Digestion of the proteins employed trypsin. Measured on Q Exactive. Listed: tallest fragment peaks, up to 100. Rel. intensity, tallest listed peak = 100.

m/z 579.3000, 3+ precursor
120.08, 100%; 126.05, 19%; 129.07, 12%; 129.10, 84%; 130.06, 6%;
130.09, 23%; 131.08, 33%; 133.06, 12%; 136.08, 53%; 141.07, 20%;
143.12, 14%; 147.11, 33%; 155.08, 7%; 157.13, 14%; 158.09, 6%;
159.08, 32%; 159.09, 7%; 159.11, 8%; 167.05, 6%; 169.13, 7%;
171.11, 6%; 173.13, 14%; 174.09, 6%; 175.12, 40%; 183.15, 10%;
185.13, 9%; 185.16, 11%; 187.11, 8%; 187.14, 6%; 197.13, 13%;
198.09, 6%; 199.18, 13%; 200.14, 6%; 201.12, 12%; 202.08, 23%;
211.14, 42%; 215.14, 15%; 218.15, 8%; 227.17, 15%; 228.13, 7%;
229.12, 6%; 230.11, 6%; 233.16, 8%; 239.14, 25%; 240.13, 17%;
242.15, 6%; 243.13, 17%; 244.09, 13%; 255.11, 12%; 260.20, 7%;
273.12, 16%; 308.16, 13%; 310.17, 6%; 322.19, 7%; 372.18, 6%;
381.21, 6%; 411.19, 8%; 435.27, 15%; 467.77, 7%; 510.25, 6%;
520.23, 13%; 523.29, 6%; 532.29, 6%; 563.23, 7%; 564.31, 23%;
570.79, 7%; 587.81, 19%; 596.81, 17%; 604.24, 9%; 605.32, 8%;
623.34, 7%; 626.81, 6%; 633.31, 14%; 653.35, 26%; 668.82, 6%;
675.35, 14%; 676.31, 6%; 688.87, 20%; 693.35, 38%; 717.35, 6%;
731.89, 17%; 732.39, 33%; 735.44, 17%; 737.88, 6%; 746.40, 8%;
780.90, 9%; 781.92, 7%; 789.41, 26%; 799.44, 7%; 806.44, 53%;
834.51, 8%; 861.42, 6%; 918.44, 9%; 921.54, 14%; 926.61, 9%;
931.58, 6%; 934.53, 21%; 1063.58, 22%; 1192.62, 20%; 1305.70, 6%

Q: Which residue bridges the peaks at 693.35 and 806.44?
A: gap=113.09; residue=leucine or isoleucine (L/I); residue mass=113.08

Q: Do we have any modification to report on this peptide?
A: Modifications to report: none.

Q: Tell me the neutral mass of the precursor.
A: The neutral mass is 1734.878 Da, from (m/z − 1.00728) × 3.

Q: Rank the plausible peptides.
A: GTNSALEEKLEELFR
Estimated probability: 0.99

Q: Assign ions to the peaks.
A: 120.08 -> F immonium | 806.44 -> y6 | 175.12 -> y1 | 693.35 -> y5 | 131.08 -> a2 | 732.39 -> y12++ | 159.08 -> b2 | 653.35 -> y10++ | 789.41 -> y13++ | 202.08 -> int NS | 564.31 -> y4 | 1063.58 -> y8 | 934.53 -> y7 | 1192.62 -> y9 | 688.87 -> y11++ | 141.07 -> b2-H2O | 587.81 -> y9-H2O++ | 243.13 -> int LE | 596.81 -> y9++ | 273.12 -> b3 | 435.27 -> y3 | 215.14 -> int LE-CO | 675.35 -> y5-H2O | 157.13 -> int AL-CO | 255.11 -> b3-H2O | 780.90 -> y13-NH3++ | 185.13 -> int AL | 322.19 -> y2 | 467.77 -> y7++ | 158.09 -> y1-NH3 | 174.09 -> int NS-CO | 1305.70 -> y10 | 532.29 -> y8++ | 523.29 -> y8-H2O++ | 372.18 -> int LEE